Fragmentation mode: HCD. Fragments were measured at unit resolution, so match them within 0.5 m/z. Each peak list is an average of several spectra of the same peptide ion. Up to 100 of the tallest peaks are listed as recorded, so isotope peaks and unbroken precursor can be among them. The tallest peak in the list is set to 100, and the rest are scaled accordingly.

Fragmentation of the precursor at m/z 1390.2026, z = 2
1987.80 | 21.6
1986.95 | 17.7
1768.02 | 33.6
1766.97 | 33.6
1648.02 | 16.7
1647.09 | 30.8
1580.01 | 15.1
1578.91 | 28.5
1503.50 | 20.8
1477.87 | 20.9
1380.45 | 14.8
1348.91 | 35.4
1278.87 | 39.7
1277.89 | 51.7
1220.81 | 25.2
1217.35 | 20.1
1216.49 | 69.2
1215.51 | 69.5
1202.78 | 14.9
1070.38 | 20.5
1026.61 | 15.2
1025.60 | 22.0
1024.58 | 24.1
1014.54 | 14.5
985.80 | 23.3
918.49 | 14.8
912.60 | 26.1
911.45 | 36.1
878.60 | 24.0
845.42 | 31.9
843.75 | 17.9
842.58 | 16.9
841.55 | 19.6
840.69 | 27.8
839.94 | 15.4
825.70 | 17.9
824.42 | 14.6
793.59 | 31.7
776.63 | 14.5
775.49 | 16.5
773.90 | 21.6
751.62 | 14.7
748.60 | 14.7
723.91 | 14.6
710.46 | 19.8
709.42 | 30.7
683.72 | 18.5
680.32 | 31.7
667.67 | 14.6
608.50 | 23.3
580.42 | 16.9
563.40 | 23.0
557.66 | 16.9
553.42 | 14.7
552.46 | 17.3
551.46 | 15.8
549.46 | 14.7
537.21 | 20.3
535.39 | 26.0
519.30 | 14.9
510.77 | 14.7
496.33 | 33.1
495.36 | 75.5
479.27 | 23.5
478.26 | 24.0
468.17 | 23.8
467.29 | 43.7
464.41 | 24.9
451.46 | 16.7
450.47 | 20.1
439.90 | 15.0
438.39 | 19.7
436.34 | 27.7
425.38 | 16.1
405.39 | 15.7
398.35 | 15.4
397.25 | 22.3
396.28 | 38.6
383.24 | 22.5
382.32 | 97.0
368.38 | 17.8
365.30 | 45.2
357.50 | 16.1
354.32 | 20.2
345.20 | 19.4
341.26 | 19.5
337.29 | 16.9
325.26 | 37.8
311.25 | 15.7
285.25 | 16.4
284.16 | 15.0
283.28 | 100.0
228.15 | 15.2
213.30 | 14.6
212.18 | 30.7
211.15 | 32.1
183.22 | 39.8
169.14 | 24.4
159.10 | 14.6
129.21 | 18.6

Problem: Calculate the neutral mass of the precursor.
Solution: 2778.391 Da; that is (m/z − 1.00728) times 2.

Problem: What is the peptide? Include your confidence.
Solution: IPNAVLGQGYGMTEAGPVLAMC[+57.0215]LAFAK (near certain)

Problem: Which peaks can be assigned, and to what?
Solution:
| m/z | ion |
|---|---|
| 129.21 | y1-H2O |
| 183.22 | a2 |
| 211.15 | b2 |
| 325.26 | b3 |
| 365.30 | y3 |
| 368.38 | a4 |
| 396.28 | b4 |
| 436.34 | y4 |
| 478.26 | b5-NH3 |
| 495.36 | b5 |
| 496.33 | b5 13C |
| 549.46 | y5 |
| 580.42 | a6 |
| 608.50 | b6 |
| 709.42 | y6 |
| 775.49 | b8-H2O |
| 793.59 | b8 |
| 911.45 | y8 |
| 912.60 | y8 13C |
| 1024.58 | y9 |
| 1202.78 | y11-H2O |
| 1220.81 | y11 |
| 1277.89 | y12 |
| 1278.87 | y12 13C |
| 1348.91 | y13 |
| 1477.87 | y14 |
| 1578.91 | y15 |
| 1580.01 | y15 13C |
| 1766.97 | y17 |
| 1768.02 | y17 13C |
| 1986.95 | y19 |
| 1987.80 | y19 13C |